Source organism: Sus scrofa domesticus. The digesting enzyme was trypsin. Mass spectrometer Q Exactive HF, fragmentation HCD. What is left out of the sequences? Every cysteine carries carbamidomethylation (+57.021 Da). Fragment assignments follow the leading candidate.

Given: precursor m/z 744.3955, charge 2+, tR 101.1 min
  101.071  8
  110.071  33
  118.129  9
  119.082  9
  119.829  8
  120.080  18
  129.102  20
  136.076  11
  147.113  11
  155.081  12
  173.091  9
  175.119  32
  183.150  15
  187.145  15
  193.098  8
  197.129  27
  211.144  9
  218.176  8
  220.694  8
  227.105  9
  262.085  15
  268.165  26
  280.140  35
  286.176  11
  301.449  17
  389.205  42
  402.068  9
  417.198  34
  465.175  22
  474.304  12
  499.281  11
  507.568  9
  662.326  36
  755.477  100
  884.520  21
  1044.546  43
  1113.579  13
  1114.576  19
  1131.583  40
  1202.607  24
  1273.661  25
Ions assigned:
ion	m/z
y1 +R	175.119
y4 +SVL	474.304
y7 +PLA	755.477
y8 +E	884.520
y9 +C	1044.546
y10 +S	1131.583
y12 +AA	1273.661
b3 +LTA	286.176
y10-H2O	1113.579
b2-H2O	197.129
b3-H2O	268.165
a2	187.145
internal-TA-H2O	155.081
internal-TA	173.091
internal-PL-CO	183.150
internal-PL	211.144
internal-EP	227.105
Putative peptide: LTAASCEPLASVLR (99%)
Bonds covered: 8 of 13
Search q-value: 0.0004